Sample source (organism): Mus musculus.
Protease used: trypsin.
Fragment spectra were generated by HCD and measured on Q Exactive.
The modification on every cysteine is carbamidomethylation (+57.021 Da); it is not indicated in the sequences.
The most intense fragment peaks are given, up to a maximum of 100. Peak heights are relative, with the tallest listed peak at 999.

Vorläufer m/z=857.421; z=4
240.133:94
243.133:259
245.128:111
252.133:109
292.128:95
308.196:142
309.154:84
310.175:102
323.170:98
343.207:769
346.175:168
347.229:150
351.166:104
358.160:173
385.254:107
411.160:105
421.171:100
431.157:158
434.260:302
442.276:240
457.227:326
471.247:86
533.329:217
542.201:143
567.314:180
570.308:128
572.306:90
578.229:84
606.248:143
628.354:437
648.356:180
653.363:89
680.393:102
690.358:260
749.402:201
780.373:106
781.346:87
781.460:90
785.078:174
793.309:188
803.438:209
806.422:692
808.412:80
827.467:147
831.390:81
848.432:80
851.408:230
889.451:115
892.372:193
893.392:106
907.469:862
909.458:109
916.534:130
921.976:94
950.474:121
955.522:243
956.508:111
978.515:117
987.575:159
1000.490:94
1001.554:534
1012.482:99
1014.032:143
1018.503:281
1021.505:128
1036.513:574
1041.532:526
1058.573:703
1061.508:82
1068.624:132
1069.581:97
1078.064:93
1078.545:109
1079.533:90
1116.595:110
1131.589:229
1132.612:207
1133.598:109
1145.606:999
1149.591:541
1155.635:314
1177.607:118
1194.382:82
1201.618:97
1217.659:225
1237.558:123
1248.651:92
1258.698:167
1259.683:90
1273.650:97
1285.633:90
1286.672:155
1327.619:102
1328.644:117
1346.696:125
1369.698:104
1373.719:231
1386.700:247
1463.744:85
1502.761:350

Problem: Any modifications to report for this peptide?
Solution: Yes, list oxidation on M15.

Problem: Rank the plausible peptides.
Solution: GQYQEKPPLPFTPGM(+15.99)EFSGAVLETGTDVSTVK
Chance of being right: 99%

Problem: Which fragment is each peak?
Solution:
  907.469 y9
  806.422 y8
  1036.513 y10
  1149.591 y11
  1041.532 b9
  434.260 y4
  1018.503 y10-H2O
  1386.700 b12
  1131.589 y11-H2O
  533.329 y5
  749.402 y7
  648.356 y6
  346.175 internal PFT
  431.157 internal PGM(+15.99)E
  347.229 y3
  606.248 b5
  308.196 internal PPL
  889.451 y9-H2O
  421.171 internal YQE
  1012.482 y20-NH3++
  292.128 internal FSG
  1248.651 y12
  1285.633 b11
  653.363 internal PPLPFT
  1463.744 y15
  578.229 internal PGM(+15.99)EF
  831.390 b7
Apparently also in the isolation window: VIEDLSGPYIWVPAR [z=2] - y3 343.207, y4 442.276, b4 457.227, b5 570.308, y5 628.354, y8 1001.554, y9 1058.573, y10 1145.606, y12 1373.719, y13 1502.761